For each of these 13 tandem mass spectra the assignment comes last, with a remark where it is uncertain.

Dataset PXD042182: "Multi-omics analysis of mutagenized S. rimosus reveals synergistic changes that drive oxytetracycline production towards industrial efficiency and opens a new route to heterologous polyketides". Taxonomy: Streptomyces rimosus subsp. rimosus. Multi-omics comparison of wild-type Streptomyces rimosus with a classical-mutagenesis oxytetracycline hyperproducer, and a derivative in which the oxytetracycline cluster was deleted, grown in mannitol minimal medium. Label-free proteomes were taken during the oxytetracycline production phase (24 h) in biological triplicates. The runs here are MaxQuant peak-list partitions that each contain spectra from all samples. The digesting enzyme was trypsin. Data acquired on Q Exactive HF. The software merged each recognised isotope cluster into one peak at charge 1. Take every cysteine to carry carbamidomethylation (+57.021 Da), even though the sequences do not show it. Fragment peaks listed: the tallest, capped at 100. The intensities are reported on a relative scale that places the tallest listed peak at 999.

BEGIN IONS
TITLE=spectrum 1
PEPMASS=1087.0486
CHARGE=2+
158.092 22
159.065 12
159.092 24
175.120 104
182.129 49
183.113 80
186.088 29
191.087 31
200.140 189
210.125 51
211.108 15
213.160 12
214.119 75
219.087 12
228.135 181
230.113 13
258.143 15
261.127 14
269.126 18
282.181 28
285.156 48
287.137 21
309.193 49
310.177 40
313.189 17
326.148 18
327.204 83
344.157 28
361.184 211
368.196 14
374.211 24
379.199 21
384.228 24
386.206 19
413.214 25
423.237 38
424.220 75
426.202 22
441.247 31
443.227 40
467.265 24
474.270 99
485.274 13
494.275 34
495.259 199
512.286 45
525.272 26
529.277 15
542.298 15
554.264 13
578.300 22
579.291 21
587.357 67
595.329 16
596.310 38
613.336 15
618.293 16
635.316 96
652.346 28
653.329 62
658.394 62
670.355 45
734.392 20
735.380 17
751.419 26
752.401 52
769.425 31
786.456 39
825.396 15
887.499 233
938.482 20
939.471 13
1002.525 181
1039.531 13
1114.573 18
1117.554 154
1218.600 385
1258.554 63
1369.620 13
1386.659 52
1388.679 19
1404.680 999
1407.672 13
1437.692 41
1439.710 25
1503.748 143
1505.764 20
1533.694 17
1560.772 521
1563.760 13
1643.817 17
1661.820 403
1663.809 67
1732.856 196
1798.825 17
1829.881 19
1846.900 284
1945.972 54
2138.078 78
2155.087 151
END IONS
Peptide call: QVVNATGVWTDDTQALIGER, 0.99
Fragment matches:
y1-NH3+: 158.092
immonium W: 159.092
y1+: 175.120
internal NA: 186.088
a2+: 200.140
b2-H2O+: 210.125
b2-NH3+: 211.108
internal VN: 214.119
b2+: 228.135
internal TQ: 230.113
internal VNA: 285.156
y2-NH3+: 287.137
b3-H2O+: 309.193
b3-NH3+: 310.177
internal VVN: 313.189
b3+: 327.204
y3-NH3+: 344.157
y3+: 361.184
internal VVNA: 384.228
internal VNAT: 386.206
b4-H2O+: 423.237
b4-NH3+: 424.220
b4+: 441.247
y4+: 474.270
b5-H2O+: 494.275
b5-NH3+: 495.259
b5+: 512.286
y5+: 587.357
b6-NH3+: 596.310
b6+: 613.336
b7-H2O+: 652.346
b7-NH3+: 653.329
y6+: 658.394
b7+: 670.355
b8-H2O+: 751.419
b8-NH3+: 752.401
b8+: 769.425
y7+: 786.456
y8+: 887.499
b9-NH3+: 938.482
y9+: 1002.525
b10-NH3+: 1039.531
y10+: 1117.554
y11+: 1218.600
y12-H2O+: 1386.659
y12+: 1404.680
y13+: 1503.748
y14+: 1560.772
y15-H2O+: 1643.817
y15+: 1661.820
y16+: 1732.856
y17-NH3+: 1829.881
y17+: 1846.900
y18+: 1945.972

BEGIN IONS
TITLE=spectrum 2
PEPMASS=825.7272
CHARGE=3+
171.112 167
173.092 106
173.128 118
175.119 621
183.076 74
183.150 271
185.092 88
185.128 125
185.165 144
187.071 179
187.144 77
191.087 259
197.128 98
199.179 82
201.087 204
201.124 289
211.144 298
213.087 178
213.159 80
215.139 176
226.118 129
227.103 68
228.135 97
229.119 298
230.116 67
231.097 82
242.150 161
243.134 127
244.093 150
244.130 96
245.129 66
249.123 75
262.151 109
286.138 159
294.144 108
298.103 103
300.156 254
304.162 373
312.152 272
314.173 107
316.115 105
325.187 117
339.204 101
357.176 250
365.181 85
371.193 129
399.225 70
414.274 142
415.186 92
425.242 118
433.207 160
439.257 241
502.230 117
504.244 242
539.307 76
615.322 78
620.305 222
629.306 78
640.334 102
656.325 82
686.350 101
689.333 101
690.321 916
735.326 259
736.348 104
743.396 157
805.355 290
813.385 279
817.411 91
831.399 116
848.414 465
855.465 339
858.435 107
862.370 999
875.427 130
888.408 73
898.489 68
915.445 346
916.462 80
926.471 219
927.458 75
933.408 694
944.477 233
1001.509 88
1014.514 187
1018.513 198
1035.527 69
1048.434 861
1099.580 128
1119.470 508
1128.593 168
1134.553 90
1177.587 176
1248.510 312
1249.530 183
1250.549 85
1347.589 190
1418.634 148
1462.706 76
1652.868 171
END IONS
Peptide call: ETVLSDWLLAVEADAGDWAEER, 0.99
Fragment matches:
internal AV: 171.112
internal EA-CO: 173.092
internal TV-CO: 173.128
y1+: 175.119
internal EA-H2O: 183.076
internal LA: 185.128
internal VL-CO: 185.165
internal AD: 187.071
internal EA: 201.087
internal TV: 201.124
b2-H2O+: 213.087
internal VL: 213.159
internal VE: 229.119
b2+: 231.097
internal DAG: 244.093
internal EAD-H2O: 298.103
internal AVE: 300.156
y2+: 304.162
b3-H2O+: 312.152
internal EAD: 316.115
internal AVEA: 371.193
y3-H2O+: 415.186
b4-H2O+: 425.242
y3+: 433.207
internal LSDW: 502.230
y4+: 504.244
y5+: 690.321
y6+: 805.355
b7-H2O+: 813.385
b7+: 831.399
y7+: 862.370
b8-H2O+: 926.471
y8+: 933.408
b8+: 944.477
y9+: 1048.434
y10+: 1119.470
b10+: 1128.593
y11+: 1248.510
y12+: 1347.589
y13+: 1418.634

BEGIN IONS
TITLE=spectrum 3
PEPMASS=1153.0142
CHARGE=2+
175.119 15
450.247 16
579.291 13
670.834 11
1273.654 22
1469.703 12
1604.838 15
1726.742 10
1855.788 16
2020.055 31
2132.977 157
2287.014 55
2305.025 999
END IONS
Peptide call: GDSSSSSVEEYRAEIEEAGFR, 0.90
Fragment matches:
y1+: 175.119
y4+: 450.247
y5+: 579.291
y11++: 670.834
y12+: 1469.703
b16+: 1726.742
b17+: 1855.788
y19+: 2132.977
precursor+: 2305.025

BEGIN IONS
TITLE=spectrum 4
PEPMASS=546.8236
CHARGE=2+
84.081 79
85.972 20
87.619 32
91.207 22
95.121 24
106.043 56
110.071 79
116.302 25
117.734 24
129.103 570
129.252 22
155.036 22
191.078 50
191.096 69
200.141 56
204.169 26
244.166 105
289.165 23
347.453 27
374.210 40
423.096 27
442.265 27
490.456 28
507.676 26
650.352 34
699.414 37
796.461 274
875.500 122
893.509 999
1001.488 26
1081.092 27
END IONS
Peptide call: AKPPKEPTPK, 0.99
Fragment matches:
immonium K-NH3: 84.081
y1-H2O+: 129.103
b2+: 200.141
y2+: 244.166
y4+: 442.265
internal PPKEPT: 650.352
y6+: 699.414
y7+: 796.461
y8-H2O+: 875.500
y8+: 893.509

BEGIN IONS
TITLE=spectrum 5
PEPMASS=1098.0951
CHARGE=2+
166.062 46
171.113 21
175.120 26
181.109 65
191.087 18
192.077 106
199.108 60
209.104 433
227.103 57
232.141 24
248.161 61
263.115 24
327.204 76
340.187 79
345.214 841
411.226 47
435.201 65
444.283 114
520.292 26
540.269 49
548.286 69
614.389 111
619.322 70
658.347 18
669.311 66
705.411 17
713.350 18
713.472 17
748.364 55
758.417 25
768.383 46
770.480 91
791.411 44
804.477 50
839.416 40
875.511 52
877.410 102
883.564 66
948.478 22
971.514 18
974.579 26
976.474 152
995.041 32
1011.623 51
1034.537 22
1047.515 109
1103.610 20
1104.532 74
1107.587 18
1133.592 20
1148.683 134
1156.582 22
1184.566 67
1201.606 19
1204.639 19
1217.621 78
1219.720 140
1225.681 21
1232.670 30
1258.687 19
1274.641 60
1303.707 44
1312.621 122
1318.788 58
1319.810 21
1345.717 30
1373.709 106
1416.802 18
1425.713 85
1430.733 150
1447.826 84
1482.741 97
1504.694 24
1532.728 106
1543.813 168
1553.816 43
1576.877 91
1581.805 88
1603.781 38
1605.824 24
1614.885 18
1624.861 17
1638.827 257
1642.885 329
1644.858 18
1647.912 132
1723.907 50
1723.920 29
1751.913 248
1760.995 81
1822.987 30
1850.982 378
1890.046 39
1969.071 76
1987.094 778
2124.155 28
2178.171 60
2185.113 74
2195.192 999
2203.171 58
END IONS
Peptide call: AHPELAEEVAHQLGVGLVPTK, 0.99
Fragment matches:
internal VA: 171.113
a2+: 181.109
internal PT: 199.108
b2+: 209.104
internal PE: 227.103
y2+: 248.161
y3-H2O+: 327.204
internal PEL: 340.187
y3+: 345.214
internal PELA: 411.226
b4+: 435.201
y4+: 444.283
a5+: 520.292
internal PELAE: 540.269
b5+: 548.286
y6+: 614.389
b6+: 619.322
internal PELAEE: 669.311
b7+: 748.364
y8+: 770.480
b15++: 791.411
b8+: 877.410
y9+: 883.564
a9+: 948.478
b9+: 976.474
y10+: 1011.623
b10+: 1047.515
y11+: 1148.683
a11+: 1156.582
b11+: 1184.566
y12+: 1219.720
b12+: 1312.621
y13+: 1318.788
b13+: 1425.713
y14+: 1447.826
b14+: 1482.741
a15+: 1553.816
y15+: 1576.877
b15+: 1581.805
b16+: 1638.827
y16+: 1647.912
a17+: 1723.920
b17+: 1751.913
y17+: 1760.995
a18+: 1822.987
b18+: 1850.982
y18+: 1890.046
y19-H2O+: 1969.071
y19+: 1987.094
y20+: 2124.155
precursor+: 2195.192

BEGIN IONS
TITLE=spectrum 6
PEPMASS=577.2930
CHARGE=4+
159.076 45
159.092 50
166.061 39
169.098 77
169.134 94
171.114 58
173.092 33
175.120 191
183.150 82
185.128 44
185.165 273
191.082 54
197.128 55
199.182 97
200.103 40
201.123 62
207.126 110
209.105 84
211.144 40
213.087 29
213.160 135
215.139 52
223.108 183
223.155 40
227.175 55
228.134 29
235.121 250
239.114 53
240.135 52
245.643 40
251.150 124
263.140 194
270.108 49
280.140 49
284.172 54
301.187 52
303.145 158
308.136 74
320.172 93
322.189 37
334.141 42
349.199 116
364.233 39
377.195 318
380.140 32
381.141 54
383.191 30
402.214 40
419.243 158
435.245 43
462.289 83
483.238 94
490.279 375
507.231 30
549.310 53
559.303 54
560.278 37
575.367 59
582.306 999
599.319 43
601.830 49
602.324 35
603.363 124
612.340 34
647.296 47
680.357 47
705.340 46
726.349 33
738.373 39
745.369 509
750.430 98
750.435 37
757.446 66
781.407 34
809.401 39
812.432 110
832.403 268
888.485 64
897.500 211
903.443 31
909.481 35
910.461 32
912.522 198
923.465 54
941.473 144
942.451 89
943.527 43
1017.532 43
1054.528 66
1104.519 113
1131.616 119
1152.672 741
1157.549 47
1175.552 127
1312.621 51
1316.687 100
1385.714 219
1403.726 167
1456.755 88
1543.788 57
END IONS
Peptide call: AGHLGPLIWDAAGHTDWHPVR, 0.75
Fragment matches:
immonium W: 159.092
y1+: 175.120
b12++: 601.830
y6+: 809.401
y7+: 910.461
y9+: 1104.519
b11+: 1131.616
y10-H2O+: 1157.549
y10+: 1175.552

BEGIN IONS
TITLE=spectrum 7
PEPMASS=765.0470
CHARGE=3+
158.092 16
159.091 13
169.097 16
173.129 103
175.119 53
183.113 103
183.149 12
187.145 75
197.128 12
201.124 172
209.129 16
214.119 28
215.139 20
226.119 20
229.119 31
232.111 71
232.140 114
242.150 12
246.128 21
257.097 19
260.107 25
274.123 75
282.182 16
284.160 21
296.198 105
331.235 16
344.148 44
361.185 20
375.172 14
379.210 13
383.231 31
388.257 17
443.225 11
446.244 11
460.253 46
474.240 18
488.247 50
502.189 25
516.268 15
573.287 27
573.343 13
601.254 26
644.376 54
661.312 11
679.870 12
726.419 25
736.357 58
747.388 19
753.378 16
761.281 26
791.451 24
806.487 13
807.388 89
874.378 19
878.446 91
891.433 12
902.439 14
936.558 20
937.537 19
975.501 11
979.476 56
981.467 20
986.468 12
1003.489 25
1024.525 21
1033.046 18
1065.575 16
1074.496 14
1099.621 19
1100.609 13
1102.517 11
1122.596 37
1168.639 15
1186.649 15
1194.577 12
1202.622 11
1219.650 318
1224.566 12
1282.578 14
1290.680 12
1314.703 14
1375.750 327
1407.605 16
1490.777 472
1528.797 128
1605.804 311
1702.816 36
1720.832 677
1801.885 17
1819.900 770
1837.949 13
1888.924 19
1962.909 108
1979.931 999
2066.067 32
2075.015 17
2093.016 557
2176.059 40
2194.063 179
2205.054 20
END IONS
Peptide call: VTLCVDDDRPPFSFAIVEGR, 0.99
Fragment matches:
y1-NH3+: 158.092
a2+: 173.129
y1+: 175.119
b2-H2O+: 183.113
internal TL-CO: 187.145
internal TL-H2O: 197.128
b2+: 201.124
internal TL: 215.139
internal VE: 229.119
internal CV-CO: 232.111
y2+: 232.140
internal LC-CO: 246.128
internal CV: 260.107
internal LC: 274.123
b3-H2O+: 296.198
y3+: 361.185
internal TLC: 375.172
y4-NH3+: 443.225
a4+: 446.244
y4+: 460.253
b4+: 474.240
internal DDDR: 502.189
y6+: 644.376
y12-NH3++: 679.870
y7+: 791.451
y17-H2O++: 981.467
b9+: 1074.496
y10+: 1122.596
y11-NH3+: 1202.622
y11+: 1219.650
y12+: 1375.750
y13+: 1490.777
y14+: 1605.804
y16-H2O+: 1801.885
y16+: 1819.900
y17-NH3+: 1962.909
y17+: 1979.931
y18-H2O+: 2075.015
y18+: 2093.016
y19-H2O+: 2176.059
y19+: 2194.063

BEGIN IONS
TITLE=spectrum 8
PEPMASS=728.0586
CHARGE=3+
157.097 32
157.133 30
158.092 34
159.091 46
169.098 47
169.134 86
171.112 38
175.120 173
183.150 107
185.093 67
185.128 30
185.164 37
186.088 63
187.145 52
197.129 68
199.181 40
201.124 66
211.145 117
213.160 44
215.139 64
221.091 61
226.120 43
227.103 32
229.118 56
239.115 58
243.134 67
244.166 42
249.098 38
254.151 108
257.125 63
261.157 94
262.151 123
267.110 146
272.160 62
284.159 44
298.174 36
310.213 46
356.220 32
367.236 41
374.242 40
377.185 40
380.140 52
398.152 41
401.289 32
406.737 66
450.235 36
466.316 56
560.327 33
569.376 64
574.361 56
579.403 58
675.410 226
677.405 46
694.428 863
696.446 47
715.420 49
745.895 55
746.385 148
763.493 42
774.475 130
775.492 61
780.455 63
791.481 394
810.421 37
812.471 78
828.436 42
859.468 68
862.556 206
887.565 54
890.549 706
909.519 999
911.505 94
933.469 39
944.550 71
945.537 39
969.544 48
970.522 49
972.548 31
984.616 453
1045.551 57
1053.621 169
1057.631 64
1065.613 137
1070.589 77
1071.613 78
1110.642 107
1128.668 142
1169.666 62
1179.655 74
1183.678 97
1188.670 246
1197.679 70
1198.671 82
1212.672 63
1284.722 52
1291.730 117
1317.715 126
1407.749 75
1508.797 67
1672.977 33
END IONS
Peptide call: ANAATSAAVAAAFGVPPQVALER, 0.90
Fragment matches:
a2+: 158.092
y1+: 175.120
b2+: 186.088
b3-H2O+: 239.115
b3+: 257.125
y7++: 406.737
y6+: 715.420
b10-H2O+: 810.421
y7+: 812.471
b10+: 828.436
y8+: 909.519
y10+: 1065.613
y11+: 1212.672

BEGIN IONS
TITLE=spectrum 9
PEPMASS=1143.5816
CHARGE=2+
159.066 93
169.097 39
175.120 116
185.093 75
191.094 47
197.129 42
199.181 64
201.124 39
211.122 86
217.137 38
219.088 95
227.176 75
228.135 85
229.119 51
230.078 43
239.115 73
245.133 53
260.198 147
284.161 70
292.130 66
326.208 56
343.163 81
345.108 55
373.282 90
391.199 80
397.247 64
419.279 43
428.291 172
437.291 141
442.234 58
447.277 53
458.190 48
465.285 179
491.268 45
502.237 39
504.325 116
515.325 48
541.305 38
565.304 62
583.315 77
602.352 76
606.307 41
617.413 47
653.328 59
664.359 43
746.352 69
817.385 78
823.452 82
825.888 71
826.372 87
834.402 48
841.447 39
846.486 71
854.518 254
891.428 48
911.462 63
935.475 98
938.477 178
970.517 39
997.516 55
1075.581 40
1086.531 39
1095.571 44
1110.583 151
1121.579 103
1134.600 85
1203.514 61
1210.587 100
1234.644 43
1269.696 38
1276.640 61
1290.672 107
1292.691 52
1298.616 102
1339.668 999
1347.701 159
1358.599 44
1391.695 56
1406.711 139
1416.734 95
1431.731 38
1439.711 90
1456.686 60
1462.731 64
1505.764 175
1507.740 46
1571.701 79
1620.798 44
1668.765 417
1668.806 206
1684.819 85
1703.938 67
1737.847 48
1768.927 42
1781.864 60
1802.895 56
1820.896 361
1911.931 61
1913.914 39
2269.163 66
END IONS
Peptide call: VQAGYVYVDGLSVGDVTESSLK, 0.90
Fragment matches:
b2+: 228.135
y2+: 260.198
b5-NH3+: 502.237
y6+: 664.359
y9+: 935.475
y11+: 1121.579
y12+: 1234.644
b14-NH3+: 1391.695
y14+: 1406.711
y15+: 1505.764
y16+: 1668.806
y18-NH3+: 1913.914

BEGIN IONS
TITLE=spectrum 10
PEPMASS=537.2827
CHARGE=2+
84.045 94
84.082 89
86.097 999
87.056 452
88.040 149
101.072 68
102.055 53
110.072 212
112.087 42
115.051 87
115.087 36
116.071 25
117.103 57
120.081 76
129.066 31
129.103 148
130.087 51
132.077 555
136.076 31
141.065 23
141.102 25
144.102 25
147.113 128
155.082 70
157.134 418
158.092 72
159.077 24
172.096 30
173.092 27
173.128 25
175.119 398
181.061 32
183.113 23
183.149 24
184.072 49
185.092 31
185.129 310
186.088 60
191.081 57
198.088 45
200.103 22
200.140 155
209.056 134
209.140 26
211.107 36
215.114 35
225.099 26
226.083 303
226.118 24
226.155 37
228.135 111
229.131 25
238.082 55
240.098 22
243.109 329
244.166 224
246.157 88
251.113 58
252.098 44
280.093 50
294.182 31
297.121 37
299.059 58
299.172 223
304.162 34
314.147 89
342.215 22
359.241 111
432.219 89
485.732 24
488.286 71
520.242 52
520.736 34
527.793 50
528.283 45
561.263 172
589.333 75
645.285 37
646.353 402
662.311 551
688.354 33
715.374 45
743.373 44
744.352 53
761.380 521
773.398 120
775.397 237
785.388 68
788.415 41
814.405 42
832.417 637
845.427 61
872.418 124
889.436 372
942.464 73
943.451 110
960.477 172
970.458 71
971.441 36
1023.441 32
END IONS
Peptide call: LANLTEQER, 0.99
Fragment matches:
immonium E-H2O: 84.045
immonium L/I: 86.097
immonium N: 87.056
immonium Q: 101.072
immonium E: 102.055
immonium R-NH3: 112.087
a2+: 157.134
y1-NH3+: 158.092
y1+: 175.119
b2+: 185.129
b3+: 299.172
y2+: 304.162
y3+: 432.219
precursor-H2O++: 528.283
y4+: 561.263
y5-NH3+: 645.285
y5+: 662.311
y6+: 775.397
y7-NH3+: 872.418
y7+: 889.436
y8-H2O+: 942.464
y8-NH3+: 943.451
y8+: 960.477

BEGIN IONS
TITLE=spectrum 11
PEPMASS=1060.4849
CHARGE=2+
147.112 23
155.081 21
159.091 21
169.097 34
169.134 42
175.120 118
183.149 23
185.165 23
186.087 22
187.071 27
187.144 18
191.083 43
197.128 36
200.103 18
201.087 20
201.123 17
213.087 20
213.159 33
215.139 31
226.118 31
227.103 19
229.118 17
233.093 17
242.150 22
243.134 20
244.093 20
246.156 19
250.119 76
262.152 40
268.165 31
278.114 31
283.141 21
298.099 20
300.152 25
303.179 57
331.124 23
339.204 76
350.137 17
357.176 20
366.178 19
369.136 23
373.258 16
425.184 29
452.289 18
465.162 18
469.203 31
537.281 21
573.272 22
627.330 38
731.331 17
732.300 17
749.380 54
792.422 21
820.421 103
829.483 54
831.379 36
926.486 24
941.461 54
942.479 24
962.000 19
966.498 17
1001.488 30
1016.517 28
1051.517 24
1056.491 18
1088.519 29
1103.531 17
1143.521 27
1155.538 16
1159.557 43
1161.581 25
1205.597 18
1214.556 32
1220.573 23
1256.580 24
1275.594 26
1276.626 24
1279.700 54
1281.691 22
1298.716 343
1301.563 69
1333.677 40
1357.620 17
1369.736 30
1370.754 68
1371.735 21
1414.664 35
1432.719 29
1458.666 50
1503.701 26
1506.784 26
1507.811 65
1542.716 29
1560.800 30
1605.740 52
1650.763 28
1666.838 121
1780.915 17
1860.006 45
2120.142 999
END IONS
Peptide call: DAYDLGALSASDGAADFYAAR, 0.90
Fragment matches:
y1+: 175.120
b2+: 187.071
y2+: 246.156
b3+: 350.137
b4+: 465.162
y5+: 627.330
y9+: 941.461
y10+: 1056.491
y11+: 1143.521
y12+: 1214.556
y13+: 1301.563
y14+: 1414.664
y16+: 1542.716

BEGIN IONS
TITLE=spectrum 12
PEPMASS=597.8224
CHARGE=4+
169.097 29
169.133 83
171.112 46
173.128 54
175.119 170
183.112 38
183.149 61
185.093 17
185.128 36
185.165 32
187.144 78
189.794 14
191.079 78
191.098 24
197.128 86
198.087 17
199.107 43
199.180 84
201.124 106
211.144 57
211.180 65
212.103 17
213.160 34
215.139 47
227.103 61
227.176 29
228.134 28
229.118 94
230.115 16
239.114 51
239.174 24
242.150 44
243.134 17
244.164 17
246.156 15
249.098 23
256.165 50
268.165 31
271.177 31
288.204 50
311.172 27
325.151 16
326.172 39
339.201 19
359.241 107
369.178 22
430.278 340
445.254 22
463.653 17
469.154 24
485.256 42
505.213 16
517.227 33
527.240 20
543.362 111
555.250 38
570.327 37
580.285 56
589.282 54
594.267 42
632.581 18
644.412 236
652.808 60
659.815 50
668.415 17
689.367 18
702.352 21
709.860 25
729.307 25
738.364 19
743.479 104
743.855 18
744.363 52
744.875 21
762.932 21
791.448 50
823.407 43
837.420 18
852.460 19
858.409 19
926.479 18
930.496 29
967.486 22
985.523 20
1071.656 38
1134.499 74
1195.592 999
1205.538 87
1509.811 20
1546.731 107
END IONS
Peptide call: LDIPVFHDDQHGTAVVTLAALR, 0.99
Fragment matches:
y1+: 175.119
a2+: 201.124
internal GTA-H2O: 212.103
b2+: 229.118
internal GTA: 230.115
internal LAA: 256.165
y2-NH3+: 271.177
y2+: 288.204
internal DIP: 326.172
y3+: 359.241
y4+: 430.278
y5+: 543.362
y6+: 644.412
y7+: 743.479
b15++: 823.407
y11+: 1071.656
b14+: 1546.731

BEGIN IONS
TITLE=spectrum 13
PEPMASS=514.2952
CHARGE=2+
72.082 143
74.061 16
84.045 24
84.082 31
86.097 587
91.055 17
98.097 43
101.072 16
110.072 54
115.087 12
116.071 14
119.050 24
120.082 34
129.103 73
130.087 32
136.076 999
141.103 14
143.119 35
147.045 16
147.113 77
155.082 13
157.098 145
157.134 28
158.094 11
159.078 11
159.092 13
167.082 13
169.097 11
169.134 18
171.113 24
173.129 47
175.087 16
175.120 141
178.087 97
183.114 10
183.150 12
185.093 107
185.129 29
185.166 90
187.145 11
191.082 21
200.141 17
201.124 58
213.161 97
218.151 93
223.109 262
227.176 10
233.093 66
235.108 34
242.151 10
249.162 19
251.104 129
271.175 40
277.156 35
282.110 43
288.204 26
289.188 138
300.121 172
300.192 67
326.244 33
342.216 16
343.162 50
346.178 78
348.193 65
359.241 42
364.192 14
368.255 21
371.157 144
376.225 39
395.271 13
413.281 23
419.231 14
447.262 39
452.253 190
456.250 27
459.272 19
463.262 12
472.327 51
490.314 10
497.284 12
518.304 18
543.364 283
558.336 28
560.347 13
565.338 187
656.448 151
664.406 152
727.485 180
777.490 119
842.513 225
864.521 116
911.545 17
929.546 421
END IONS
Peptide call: YSLVIYAAK, 0.99
Fragment matches:
immonium V: 72.082
immonium K-NH3: 84.082
immonium L/I: 86.097
y1-H2O+: 129.103
y1-NH3+: 130.087
immonium Y: 136.076
y1+: 147.113
internal LV-CO: 185.166
y2-H2O+: 200.141
y2-NH3+: 201.124
internal LV: 213.161
y2+: 218.151
a2+: 223.109
b2-H2O+: 233.093
internal YA: 235.108
internal IY-CO: 249.162
b2+: 251.104
y3-H2O+: 271.175
internal IY: 277.156
y3+: 289.188
internal SLV: 300.192
internal LVI: 326.244
b3-H2O+: 346.178
internal IYA: 348.193
b3+: 364.192
internal VIY: 376.225
internal SLVI: 413.281
internal IYAA: 419.231
internal VIYA: 447.262
y4+: 452.253
b4+: 463.262
b5-H2O+: 558.336
y5+: 565.338
y6+: 664.406
y7+: 777.490
y8+: 864.521